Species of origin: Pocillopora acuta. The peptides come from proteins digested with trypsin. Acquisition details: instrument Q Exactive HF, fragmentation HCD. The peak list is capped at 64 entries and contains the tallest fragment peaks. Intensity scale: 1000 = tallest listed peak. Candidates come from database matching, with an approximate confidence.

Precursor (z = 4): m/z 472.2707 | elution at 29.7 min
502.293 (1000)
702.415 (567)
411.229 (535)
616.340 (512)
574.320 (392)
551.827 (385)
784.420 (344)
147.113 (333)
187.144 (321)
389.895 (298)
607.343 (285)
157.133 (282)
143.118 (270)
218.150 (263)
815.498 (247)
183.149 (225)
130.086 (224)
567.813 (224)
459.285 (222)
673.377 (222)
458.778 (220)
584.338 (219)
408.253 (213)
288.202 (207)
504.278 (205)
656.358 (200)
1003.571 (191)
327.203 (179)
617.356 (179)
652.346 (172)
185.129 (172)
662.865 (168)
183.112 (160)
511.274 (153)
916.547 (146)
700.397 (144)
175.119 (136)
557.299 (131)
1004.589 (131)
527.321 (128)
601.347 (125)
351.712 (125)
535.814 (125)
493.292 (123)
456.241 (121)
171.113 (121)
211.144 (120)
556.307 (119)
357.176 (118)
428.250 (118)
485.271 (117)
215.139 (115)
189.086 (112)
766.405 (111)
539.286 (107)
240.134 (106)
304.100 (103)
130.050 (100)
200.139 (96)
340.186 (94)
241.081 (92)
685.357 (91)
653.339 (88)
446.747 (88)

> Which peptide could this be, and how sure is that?
VKGLEEQVSTLKDQLAK - very strong

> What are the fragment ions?
y1 = 147.113, y2 = 218.150, y5 = 574.320, y6 = 702.415, y6^2 = 351.712, y7 = 815.498, y7^2 = 408.253, y8 = 916.547, y8^2 = 458.778, y9 = 1003.571, y9^2 = 502.293, y10^2 = 551.827, b5 = 527.321, b6 = 656.358, b7 = 784.420, y1-17 = 130.086, y2-18 = 200.139, y5-18 = 556.307, y5-17 = 557.299, y9-18^2 = 493.292, y11-17^2 = 607.343, b2-17 = 211.144, b7-18 = 766.405, internal GL-28 = 143.118, internal LA-28 = 157.133, internal GL = 171.113, internal LA = 185.129, internal TL-28 = 187.144, internal ST = 189.086, internal TL = 215.139, internal EQV = 357.176, internal KGLE = 428.250, internal LKDQ = 485.271

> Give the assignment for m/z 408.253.
The m/z 408.253 peak is y7^2, meaning the last 7 residues (LKDQLAK), charge 2+.